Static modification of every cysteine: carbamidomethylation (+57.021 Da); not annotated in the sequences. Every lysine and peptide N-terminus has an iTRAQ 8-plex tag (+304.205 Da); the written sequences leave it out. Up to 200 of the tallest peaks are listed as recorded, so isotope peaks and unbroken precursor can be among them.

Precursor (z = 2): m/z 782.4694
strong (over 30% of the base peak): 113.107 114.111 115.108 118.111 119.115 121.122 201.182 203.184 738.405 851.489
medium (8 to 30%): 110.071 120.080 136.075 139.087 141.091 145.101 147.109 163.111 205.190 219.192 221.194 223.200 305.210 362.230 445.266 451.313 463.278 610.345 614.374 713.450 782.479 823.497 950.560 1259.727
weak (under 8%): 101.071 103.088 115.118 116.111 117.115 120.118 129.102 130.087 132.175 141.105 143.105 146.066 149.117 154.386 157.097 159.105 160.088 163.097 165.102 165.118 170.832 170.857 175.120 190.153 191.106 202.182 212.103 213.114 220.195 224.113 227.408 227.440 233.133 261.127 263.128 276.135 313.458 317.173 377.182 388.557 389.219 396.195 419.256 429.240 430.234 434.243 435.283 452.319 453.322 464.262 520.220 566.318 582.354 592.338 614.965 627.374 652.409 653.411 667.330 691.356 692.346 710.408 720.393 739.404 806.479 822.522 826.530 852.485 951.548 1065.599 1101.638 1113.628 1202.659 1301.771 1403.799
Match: GTFQIVYK (confident, 99%)
Modifications: only the fixed ones; Molecular formula: C60[13C]14H118N16[15N]2O18; Precursor mass error: -2.5 ppm; Matched intensity: 65%; Precursor neutral mass: 1562.924 Da
Peak labels:
118.111  reporter
121.122  reporter
119.115  reporter
114.111  reporter
113.107  reporter
115.108  reporter
738.405  b4
851.489  b5
451.313  y1
362.230  b1
463.278  b2
950.560  b6
614.374  y2
136.075  immonium Y
610.345  b3
445.266  b2-H2O
713.450  y3
823.497  a5
305.210  cleaved tag
710.408  a4
582.354  a3
826.530  y4
739.404  b4 isotope
1113.628  b7
377.182  int. TFQ
101.071  immonium Q
720.393  b4-H2O
435.283  a2
852.485  b5 isotope
120.118  reporter
592.338  b3-H2O
116.111  reporter
117.115  reporter
389.219  int. FQI
1101.638  y6
452.319  y1 isotope
115.118  reporter

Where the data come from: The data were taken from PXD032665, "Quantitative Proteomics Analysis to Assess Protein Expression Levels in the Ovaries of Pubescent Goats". The sample derives from Capra hircus. Experimental condition: strain: Anhui white goat; material: ovary; itraq mix: prepubertal and pubertal ovaries. Digestion of the proteins employed trypsin. MS used: Q Exactive HF.